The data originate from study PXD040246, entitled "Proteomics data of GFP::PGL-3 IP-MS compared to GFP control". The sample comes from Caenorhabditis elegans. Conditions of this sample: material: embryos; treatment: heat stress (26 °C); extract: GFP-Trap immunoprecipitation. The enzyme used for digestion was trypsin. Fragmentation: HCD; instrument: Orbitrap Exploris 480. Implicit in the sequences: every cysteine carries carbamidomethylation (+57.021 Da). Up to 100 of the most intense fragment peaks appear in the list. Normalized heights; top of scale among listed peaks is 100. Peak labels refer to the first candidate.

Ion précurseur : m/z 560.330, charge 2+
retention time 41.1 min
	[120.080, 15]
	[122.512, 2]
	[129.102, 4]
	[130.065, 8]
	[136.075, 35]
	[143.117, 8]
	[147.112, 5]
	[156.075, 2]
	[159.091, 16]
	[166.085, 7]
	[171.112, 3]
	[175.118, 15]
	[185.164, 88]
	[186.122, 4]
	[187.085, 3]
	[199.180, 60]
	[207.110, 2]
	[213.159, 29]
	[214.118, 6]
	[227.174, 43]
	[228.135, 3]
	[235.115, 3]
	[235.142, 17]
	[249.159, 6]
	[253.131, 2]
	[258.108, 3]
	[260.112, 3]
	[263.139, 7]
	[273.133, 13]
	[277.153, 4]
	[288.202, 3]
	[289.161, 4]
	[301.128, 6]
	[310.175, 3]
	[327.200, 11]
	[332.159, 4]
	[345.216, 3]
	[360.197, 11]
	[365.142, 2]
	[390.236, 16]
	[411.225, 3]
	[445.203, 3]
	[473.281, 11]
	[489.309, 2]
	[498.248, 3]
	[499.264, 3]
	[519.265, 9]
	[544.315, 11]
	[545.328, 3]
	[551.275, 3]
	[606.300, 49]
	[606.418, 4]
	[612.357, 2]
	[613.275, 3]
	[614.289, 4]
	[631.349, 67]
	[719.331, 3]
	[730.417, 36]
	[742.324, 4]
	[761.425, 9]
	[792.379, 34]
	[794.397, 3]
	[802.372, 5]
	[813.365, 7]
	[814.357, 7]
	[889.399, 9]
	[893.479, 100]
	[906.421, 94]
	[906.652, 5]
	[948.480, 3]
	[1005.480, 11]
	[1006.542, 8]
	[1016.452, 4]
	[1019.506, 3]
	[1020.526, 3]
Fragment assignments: 175.118 (y1 +R) | 289.161 (y3 +GG) | 360.197 (y4 +A) | 473.281 (y5 +L) | 544.315 (y6 +A) | 631.349 (y7 +S) | 730.417 (y8 +V) | 893.479 (y9 +Y) | 227.174 (b2 +II) | 390.236 (b3 +Y) | 489.309 (b4 +V) | 199.180 (a2) | 235.142 (int. YV-CO) | 249.159 (int. IY-CO) | 263.139 (int. YV) | 277.153 (int. IY) | 136.075 (imm. Y)
First choice: IIYVSALAGGR
Confidence: very high
Not ruled out: nothing close
PTMs: none
Molecular formula: C51H86N14O14
Cleavages seen: 8 of 10
From protein: Ectopic P granules protein 6 (epg-6, Q86MP3)
Protein's organism: Caenorhabditis elegans
Observed mass: 1118.645 Da
Order not fixed by the main ion series: none